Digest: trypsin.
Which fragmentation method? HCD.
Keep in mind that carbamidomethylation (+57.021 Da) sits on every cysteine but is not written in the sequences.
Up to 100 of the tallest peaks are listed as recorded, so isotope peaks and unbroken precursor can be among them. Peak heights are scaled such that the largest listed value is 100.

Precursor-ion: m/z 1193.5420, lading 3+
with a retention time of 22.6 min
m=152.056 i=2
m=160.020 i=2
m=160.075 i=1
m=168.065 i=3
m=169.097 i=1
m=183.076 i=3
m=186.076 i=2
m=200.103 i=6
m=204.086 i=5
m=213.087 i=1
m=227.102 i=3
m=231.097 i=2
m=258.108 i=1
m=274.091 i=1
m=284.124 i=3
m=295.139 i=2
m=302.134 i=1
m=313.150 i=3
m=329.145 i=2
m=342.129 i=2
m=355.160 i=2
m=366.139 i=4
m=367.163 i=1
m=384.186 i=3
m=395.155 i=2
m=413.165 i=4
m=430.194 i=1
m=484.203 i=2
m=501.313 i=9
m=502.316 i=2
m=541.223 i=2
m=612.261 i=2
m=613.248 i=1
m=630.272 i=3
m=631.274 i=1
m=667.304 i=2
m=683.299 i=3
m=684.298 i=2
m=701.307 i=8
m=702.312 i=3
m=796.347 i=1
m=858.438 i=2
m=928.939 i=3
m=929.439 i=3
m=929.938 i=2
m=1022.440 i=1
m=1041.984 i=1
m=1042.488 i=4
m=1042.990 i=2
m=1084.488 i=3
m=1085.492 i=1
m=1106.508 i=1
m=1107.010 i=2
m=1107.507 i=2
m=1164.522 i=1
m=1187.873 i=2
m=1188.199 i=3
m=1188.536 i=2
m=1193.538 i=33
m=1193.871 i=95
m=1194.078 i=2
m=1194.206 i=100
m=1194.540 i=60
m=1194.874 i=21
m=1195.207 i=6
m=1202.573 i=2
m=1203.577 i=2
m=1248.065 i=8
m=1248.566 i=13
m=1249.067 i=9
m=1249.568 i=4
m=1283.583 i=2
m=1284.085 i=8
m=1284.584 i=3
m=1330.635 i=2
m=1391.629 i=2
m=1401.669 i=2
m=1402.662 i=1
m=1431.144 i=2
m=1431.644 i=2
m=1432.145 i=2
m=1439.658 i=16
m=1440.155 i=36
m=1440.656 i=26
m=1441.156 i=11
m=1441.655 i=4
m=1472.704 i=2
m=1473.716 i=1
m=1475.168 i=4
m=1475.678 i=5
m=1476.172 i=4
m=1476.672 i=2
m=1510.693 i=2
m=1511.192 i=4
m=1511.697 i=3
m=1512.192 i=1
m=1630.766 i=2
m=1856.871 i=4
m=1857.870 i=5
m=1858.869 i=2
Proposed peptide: AQETEAAPSQAPADEPEPESAAAQSQENQDTRPK
Est. probability: 99%
Modified residues: none
Formula: C145H228N44O62
Monoisotopic mass: 3577.6041 Da
Explained intensity: 88%
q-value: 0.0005
Assignments:
501.313,y4
858.438,y7
1202.573,y10
1330.635,y11
1401.669,y12
1472.704,y13
1630.766,y15
1856.871,y17
928.939,y17²⁺
1041.984,y19²⁺
1106.508,y20²⁺
1248.065,y23²⁺
1283.583,y24²⁺
1439.658,y27²⁺
1475.168,y28²⁺
1510.693,y29²⁺
200.103,b2
329.145,b3
430.194,b4
630.272,b6
701.307,b7
1084.488,b11
1431.144,y27-NH3²⁺
183.076,b2-NH3
413.165,b4-NH3
541.223,b5-H2O
612.261,b6-H2O
613.248,b6-NH3
683.299,b7-H2O
1164.522,b12-NH3
1187.873,p-NH3³⁺
1193.538,p³⁺
169.097,AP internal
213.087,ET-H2O internal
227.102,EP internal
231.097,ET internal
258.108,QE internal
284.124,PAD internal
295.139,PSQ-H2O internal
302.134,TEA internal
313.150,PSQ internal
342.129,DEP internal
355.160,APAD internal
384.186,APSQ internal
502.316,y4+i
631.274,b6+i
684.298,b7-H2O+i
702.312,b7+i
929.439,y17²⁺+i
929.938,y17²⁺+2i
1085.492,b11+i
1107.010,y20²⁺+i
1107.507,y20²⁺+2i
1188.199,p-NH3³⁺+i
1188.536,p-NH3³⁺+2i
1193.871,p³⁺+i
1194.206,p³⁺+2i
1194.540,p³⁺+3i
1203.577,y10+i
1248.566,y23²⁺+i
1249.067,y23²⁺+2i
1249.568,y23²⁺+3i
1402.662,y12+i
1431.644,y27-NH3²⁺+i
1432.145,y27-NH3²⁺+2i
1440.155,y27²⁺+i
1440.656,y27²⁺+2i
1441.156,y27²⁺+3i
1473.716,y13+i
1475.678,y28²⁺+i
1476.172,y28²⁺+2i
1476.672,y28²⁺+3i
1511.192,y29²⁺+i
1511.697,y29²⁺+2i
1512.192,y29²⁺+3i
1857.870,y17+i
1858.869,y17+2i